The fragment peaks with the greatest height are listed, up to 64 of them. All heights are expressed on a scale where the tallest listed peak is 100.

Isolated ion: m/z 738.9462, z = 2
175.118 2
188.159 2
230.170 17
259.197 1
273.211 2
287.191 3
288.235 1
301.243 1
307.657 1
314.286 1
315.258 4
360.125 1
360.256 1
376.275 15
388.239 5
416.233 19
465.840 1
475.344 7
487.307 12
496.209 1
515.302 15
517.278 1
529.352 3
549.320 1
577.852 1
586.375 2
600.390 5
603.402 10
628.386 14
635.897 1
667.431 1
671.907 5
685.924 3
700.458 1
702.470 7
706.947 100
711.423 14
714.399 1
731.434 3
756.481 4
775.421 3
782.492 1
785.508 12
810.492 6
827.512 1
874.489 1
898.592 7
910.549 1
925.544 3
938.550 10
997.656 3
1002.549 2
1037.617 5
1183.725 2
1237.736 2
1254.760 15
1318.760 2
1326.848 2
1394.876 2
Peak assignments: {"376.275": "y1", "475.344": "y2", "603.402": "y3", "702.470": "y4", "287.191": "b1", "416.233": "b2", "515.302": "b3", "628.386": "b4", "775.421": "b5", "874.489": "b6", "1002.549": "b7", "586.375": "y3-NH3", "785.508": "y5-CH4SO", "898.592": "y6-CH4SO", "997.656": "y7-CH4SO", "711.423": "b5-CH4SO", "810.492": "b6-CH4SO", "938.550": "b7-CH4SO", "1037.617": "b8-CH4SO", "259.197": "a1", "388.239": "a2", "487.307": "a3", "600.390": "a4", "706.947": "precursor-CH4SO^2", "230.170": "cleaved tag"}
Peptide candidates:
1. [TMT6plex]-GEVLM[Oxidation]VQVK[TMT6plex], near certain, 99%
Mods: a TMT 6/10/11-plex tag on the N-terminus, oxidation on M5 and a TMT 6/10/11-plex tag on K9
Theoretical neutral mass: 1475.8787 Da
Matched intensity: 80%
Backbone bonds with an ion: 8 of 8
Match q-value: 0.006
Protein match: TAR DNA-binding protein 43 (Tardbp, Q921F2)
Residues: 128-136
Taxon: Mus musculus
Observed mass: 1475.878 Da
Cleavage: one end was not made by the enzyme
Order not fixed by the main ion series: none

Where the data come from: Organism: Mus musculus. Sample details: strain: C57BL/6J; genotype: wild type. Protease for the digest: trypsin. Acquisition was done on Orbitrap Fusion Lumos.